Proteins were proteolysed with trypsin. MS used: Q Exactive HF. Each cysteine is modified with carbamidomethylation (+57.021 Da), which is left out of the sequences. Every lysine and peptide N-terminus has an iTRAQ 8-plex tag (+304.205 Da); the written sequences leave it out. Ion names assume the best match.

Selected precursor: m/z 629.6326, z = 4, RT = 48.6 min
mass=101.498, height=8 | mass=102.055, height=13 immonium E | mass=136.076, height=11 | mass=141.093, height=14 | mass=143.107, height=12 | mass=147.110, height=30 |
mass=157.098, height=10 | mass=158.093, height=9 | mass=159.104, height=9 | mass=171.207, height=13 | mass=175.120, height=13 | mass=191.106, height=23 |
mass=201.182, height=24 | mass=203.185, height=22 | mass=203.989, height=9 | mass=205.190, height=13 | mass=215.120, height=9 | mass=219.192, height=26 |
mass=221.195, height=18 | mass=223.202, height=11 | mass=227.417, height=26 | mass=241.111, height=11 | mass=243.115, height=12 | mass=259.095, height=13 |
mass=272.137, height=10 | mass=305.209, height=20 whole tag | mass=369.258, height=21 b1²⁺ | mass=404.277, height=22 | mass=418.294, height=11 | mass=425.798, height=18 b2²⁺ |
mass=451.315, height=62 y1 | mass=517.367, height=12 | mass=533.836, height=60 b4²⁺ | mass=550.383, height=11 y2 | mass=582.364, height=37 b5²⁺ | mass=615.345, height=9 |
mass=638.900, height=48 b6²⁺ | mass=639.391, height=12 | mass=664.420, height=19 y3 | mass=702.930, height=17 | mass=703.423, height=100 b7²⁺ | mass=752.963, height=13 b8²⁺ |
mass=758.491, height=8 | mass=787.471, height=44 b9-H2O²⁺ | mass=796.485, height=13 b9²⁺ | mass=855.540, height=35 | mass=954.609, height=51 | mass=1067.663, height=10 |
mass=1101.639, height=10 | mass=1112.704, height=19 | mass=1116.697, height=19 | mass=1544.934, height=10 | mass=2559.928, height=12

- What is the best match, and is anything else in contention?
  KLSEPLEVSFINVK [99%]

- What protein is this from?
  Nesprin-1 (SYNE1, A0A452EW00), residues 721 to 734; it is shared, with other genes numbering 4.

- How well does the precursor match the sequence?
  The calculated m/z equals 629.6370; accordingly, the error equals -7.0 ppm.